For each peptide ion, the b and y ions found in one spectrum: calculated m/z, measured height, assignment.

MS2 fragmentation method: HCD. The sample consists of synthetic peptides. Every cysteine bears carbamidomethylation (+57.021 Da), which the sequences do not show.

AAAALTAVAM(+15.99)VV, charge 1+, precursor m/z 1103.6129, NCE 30
740.430(66) (b9)
669.393(100) (b8)
570.325(98) (b7)
499.287(90) (b6)
398.240(74) (b5)
285.156(73) (b4)
214.119(34) (b3)

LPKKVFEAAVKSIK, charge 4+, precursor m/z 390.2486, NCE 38
1091.646(6) (y10)
992.578(15) (y9)
984.588(2) (b9)
845.509(13) (y8)
716.466(26) (y7)
674.422(3) (y12++)
645.429(31) (y6)
610.374(7) (y11++)
574.392(34) (y5)
566.402(1) (b5)
546.327(2) (y10++)
496.792(5) (y9++)
482.301(5) (y13+++)
475.324(68) (y4)
457.279(9) (b8++)
449.950(1) (y12+++)
423.258(4) (y8++)
358.737(13) (y7++)
347.229(96) (y3)
339.239(4) (b3)
323.218(12) (y6++)
287.700(10) (y5++)
260.197(31) (y2)
211.144(11) (b2)
159.113(2) (y4+++)
147.113(100) (y1)

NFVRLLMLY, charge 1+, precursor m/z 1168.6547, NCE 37
987.581(11) (b8)
907.543(6) (y7)
874.497(24) (b7)
808.475(9) (y6)
743.456(12) (b6)
630.372(10) (b5)
517.288(57) (b4)
361.187(66) (b3)
295.165(8) (y2)
262.119(100) (b2)